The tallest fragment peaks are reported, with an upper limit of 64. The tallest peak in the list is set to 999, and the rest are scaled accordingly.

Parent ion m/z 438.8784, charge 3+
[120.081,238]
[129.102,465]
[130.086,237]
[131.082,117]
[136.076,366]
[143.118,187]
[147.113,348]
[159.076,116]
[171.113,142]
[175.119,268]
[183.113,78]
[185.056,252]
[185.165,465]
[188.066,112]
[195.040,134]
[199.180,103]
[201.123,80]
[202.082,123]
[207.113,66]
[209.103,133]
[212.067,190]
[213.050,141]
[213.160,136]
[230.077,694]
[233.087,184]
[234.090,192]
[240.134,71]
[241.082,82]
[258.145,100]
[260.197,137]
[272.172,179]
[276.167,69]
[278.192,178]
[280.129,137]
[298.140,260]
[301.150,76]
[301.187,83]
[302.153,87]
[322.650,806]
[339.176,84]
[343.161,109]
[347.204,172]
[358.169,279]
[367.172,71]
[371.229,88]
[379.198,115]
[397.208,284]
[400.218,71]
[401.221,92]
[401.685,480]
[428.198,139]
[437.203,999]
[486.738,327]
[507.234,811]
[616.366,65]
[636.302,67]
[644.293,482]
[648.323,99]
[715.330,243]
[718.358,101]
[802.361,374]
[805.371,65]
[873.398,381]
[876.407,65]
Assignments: no assignments
Best candidate: not identified

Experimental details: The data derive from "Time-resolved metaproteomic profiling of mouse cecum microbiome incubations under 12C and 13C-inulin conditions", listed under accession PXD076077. Proteolysis: trypsin. Instrument: Orbitrap Fusion, HCD.